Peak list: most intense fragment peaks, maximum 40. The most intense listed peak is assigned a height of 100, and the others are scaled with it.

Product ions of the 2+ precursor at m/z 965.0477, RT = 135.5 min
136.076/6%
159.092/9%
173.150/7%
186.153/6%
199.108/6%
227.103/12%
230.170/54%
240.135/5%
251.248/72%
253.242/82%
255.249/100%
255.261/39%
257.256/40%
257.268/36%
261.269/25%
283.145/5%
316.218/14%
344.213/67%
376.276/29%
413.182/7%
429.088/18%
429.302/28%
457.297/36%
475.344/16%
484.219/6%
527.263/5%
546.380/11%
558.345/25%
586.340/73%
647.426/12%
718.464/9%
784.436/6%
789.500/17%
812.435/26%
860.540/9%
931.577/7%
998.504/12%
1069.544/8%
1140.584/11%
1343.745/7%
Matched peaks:
b3 586.34
b1 344.21
cleaved tag 230.17
b2 457.30
y1 376.28
a2 429.30
b5 812.44
a3 558.35
y6 789.50
y2 475.34
a1 316.22
y4 647.43
b6 998.50
internal-EP 227.10
b8 1140.58
y3 546.38
imm W 159.09
y5 718.46
y7 860.54
b7 1069.54
internal-PEW 413.18
y8 931.58
y11 1343.75
y13-H2O 2+ 784.44
internal-PEWA 484.22
internal-EP-CO 199.11
Top hit: [TMT6plex]-NLEPEWAAAATAVK[TMT6plex] 0.99
Elemental formula: C82[13C]8H143N19[15N]2O25
Calculated mass: 1928.0773 Da
Mass error: +1.8 ppm
Bonds covered: 12 of 13
Protein match: Protein disulfide-isomerase A6 (A0A3Q2C8E9)
Order taken from the database: P4-E5

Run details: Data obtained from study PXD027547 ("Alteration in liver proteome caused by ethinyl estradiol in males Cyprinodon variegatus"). The analysed material came from Cyprinodon variegatus. Liver proteins extracted in urea/thiourea/CHAPS by sonication, acetone precipitated, trypsin digested, TMT10-plex labelled, pooled, high-pH reversed-phase fractionated into 8 fractions; nanoLC (EASY-nLC) ESI-MS/MS on LTQ Orbitrap Elite. Conditions of this sample: run type: fraction series; material: liver; sex: male; TMT mix: 5 ethinyl estradiol 100 ng/L pools and 5 solvent control (DMSO) pools; time: 7 days exposure. The digesting enzyme was trypsin. For these measurements the instrument was LTQ Orbitrap Elite.